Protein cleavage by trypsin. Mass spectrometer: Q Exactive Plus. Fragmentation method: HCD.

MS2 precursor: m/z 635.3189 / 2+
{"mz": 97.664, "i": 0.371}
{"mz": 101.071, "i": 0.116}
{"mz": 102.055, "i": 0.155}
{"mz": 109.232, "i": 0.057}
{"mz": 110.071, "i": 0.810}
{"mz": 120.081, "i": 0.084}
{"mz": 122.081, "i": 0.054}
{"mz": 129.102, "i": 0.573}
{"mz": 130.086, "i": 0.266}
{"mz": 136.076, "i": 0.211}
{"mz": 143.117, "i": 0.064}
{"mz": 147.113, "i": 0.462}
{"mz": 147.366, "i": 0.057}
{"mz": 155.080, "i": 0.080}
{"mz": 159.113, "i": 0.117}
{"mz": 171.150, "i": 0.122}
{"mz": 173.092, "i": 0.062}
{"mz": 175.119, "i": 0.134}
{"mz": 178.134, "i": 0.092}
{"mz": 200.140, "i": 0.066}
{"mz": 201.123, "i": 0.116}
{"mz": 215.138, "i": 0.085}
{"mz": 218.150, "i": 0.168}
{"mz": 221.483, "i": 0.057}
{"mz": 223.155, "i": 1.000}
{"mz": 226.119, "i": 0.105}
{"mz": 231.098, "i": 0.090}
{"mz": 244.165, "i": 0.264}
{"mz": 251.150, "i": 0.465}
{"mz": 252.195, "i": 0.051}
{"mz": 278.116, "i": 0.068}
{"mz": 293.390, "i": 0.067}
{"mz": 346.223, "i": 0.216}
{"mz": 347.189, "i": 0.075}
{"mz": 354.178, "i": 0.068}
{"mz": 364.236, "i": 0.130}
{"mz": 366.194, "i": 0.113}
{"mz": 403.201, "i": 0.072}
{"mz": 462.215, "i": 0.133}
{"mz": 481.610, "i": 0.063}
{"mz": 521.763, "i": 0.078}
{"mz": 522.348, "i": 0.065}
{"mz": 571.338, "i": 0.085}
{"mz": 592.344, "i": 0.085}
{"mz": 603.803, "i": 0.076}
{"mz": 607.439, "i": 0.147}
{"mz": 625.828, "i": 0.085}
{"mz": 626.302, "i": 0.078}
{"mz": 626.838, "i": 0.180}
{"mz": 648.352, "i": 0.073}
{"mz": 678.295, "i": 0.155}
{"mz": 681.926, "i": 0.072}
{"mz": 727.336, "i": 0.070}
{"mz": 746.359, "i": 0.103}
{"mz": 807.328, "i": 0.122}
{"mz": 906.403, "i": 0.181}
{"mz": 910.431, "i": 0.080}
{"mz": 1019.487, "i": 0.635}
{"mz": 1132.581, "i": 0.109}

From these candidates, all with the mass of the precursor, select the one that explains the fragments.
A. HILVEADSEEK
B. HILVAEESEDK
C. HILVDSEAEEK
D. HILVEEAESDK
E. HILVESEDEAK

Answer: E, HILVESEDEAK. Matched b and y fragment ions: 9 for A, 7 for B, 7 for C, 9 for D and 12 for E.

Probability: 99%
Fragment ions: 223.16 [a2], 110.07 [imm H], 1019.49 [y9], 129.10 [y1-H2O], 251.15 [b2], 147.11 [y1], 130.09 [y1-NH3], 346.22 [b3-H2O], 906.40 [y8], 218.15 [y2], 102.06 [imm E], 678.30 [y6], 462.22 [y4], 364.24 [b3], 807.33 [y7], 201.12 [y2-NH3], 1132.58 [y10], 592.34 [b5], 347.19 [y3], 200.14 [y2-H2O]